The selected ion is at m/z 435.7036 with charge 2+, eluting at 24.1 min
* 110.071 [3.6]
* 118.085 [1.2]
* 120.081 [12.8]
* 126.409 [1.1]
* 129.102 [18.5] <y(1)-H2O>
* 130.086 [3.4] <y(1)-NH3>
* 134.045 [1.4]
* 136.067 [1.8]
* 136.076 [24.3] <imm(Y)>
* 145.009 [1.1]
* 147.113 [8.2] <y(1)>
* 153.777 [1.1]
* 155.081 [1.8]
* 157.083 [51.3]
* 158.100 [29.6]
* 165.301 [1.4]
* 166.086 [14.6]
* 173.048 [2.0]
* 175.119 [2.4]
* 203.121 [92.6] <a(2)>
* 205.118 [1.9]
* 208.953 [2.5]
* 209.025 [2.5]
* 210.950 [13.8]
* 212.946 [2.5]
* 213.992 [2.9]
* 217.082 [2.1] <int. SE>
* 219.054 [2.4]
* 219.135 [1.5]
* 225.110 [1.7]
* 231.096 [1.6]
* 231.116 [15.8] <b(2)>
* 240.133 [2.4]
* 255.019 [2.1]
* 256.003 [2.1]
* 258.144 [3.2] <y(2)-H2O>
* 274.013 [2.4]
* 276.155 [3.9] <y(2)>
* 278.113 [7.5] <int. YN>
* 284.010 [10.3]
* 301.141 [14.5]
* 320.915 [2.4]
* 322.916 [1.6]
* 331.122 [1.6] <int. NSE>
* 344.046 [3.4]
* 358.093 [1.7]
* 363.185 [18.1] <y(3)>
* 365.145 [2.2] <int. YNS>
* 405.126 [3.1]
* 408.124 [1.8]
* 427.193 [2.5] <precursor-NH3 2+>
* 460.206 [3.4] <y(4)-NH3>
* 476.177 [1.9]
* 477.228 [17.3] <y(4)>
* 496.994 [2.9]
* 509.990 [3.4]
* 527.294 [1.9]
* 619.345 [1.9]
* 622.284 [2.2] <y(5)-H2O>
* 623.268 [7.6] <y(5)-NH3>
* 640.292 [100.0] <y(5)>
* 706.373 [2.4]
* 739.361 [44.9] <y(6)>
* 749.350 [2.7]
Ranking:
  MVYNSEK | firm, 99%
Mods: none
Elemental formula: C37H59N9O13S
Precursor error: -3.0 ppm
Matched intensity: 63%
Cleavages seen: 6 of 6
Protein match: N(4)-(beta-N-acetylglucosaminyl)-L-asparaginase (AGA, P20933)
Position in protein: 329-335
Species: Homo sapiens
Observed mass: 869.393 Da
Residues whose order the peaks leave open: none

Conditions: The sample was prepared from Homo sapiens. Fragmentation type: HCD.